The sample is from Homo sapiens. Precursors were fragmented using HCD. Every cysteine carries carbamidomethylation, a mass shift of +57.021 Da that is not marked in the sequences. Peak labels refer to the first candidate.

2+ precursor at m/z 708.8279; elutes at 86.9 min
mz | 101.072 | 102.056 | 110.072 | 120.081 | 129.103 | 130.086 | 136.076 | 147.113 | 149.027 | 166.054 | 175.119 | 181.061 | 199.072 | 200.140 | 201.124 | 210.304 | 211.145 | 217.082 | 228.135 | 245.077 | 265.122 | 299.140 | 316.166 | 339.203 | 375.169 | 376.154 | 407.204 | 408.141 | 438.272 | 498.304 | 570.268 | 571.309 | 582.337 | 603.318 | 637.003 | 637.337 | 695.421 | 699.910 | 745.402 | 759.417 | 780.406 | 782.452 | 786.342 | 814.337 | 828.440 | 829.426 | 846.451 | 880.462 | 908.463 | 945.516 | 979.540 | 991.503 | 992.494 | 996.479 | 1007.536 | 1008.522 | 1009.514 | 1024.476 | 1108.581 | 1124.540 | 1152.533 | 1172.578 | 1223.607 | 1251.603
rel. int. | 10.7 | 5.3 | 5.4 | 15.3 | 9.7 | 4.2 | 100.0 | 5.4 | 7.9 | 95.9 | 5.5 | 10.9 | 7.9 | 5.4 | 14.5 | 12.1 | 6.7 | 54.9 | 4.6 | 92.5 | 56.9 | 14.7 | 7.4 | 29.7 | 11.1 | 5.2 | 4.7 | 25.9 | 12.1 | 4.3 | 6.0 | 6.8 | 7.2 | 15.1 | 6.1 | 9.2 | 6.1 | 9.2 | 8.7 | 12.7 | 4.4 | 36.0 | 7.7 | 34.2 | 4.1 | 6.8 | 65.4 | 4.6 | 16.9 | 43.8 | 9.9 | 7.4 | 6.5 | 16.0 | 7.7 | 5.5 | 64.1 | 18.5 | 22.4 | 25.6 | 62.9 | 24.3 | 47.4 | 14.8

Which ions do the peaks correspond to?
166.054: y1
265.122: y2
603.318: y5
759.417: y6
846.451: y7
1009.514: y8
1172.578: y9
245.077: b2
408.141: b3
814.337: b6
1024.476: b8
1152.533: b9
1251.603: b10
201.124: y2-CH4SO
375.169: y3-H2O
376.154: y3-NH3
695.421: y6-CH4SO
782.452: y7-CH4SO
828.440: y7-H2O
829.426: y7-NH3
945.516: y8-CH4SO
991.503: y8-H2O
992.494: y8-NH3
1108.581: y9-CH4SO
217.082: a2
786.342: a6
996.479: a8
1124.540: a9
1223.607: a10
200.140: QV-CO internal
211.145: PL internal
228.135: QV internal
339.203: PLQ internal
407.204: YSR internal
438.272: PLQV internal
570.268: YYSR internal
101.072: imm Q
102.056: imm E
136.076: imm Y

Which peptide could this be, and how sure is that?
1. DEYYSRPLQVM[Oxidation]: 0.99

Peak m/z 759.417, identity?
Assignment for m/z 759.417: y6, i.e. the last 6 residues (RPLQVM), charge 1+.

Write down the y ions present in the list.
y1, y2, y5, y6, y7, y8 and y9.